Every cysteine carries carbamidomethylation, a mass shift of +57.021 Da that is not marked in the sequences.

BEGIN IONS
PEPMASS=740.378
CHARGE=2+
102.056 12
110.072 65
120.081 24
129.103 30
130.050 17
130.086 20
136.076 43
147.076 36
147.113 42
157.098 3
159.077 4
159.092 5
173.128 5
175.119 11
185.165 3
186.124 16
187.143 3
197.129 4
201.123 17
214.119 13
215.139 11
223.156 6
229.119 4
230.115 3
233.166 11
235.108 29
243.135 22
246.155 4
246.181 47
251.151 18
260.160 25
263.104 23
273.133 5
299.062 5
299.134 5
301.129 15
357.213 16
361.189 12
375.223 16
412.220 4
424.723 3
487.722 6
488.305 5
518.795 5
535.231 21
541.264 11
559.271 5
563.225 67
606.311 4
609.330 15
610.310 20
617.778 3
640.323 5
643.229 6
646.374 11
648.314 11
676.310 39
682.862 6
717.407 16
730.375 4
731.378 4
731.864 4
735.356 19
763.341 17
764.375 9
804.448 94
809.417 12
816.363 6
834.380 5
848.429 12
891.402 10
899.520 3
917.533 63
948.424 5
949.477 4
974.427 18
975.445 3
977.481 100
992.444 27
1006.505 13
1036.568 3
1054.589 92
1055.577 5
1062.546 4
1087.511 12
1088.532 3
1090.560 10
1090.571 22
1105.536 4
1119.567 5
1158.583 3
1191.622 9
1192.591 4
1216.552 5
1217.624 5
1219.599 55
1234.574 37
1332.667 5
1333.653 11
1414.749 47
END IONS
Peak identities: 147.11 is y1 +K; 246.18 is y2 +V; 375.22 is y3 +E; 488.31 is y4 +I; 646.37 is y6 +GT; 717.41 is y7 +A; 804.45 is y8 +S; 917.53 is y9 +L; 1054.59 is y10 +H; 609.33 is y11^2+ +Y; 682.86 is y12^2+ +F; 263.10 is b2 +DF; 563.23 is b4 +YH; 676.31 is b5 +L; 763.34 is b6 +S; 834.38 is b7 +A; 891.40 is b8 +G; 992.44 is b9 +T; 1105.54 is b10 +I; 1234.57 is b11 +E; 1333.65 is b12 +V; 129.10 is y1-H2O; 130.09 is y1-NH3; 357.21 is y3-H2O; 899.52 is y9-H2O; 1036.57 is y10-H2O; 518.80 is y10-H2O^2+; 816.36 is b7-H2O; 974.43 is b9-H2O; 487.72 is b9-H2O^2+; 1087.51 is b10-H2O; 1216.55 is b11-H2O; 235.11 is a2; 535.23 is a4; 648.31 is a5; 731.38 is prec-H2O^2+; 731.86 is prec-NH3^2+; 159.08 is int(SA); 173.13 is int(LS-CO); 187.14 is int(TI-CO); 197.13 is int(TI-H2O); 201.12 is int(LS); 215.14 is int(TI); 223.16 is int(HL-CO); 229.12 is int(EV); 230.12 is int(AGT); 243.14 is int(IE); 251.15 is int(HL); 273.13 is int(YH-CO); 301.13 is int(YH); 102.06 is imm E; 110.07 is imm H; 120.08 is imm F; 136.08 is imm Y
Shortlist:
#1 DFYHLSAGTIEVK, 0.99
Mods: none; Intensity explained: 65%; Bond coverage: 12 of 12; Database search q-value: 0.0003; Protein's organism: Sordaria macrospora

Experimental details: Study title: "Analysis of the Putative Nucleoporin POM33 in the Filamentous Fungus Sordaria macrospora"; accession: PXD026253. The origin of the sample is Sordaria macrospora. Experimental condition: material: mycelium; medium: biomalt maize medium (BMM), liquid; time: 3 days growth; extract: anti-TagRFP-T pulldown, in-gel tryptic digest. Proteins were subjected to digestion with trypsin. Measured on Q Exactive HF. Charge deconvolution was applied to those fragments whose charge was readable.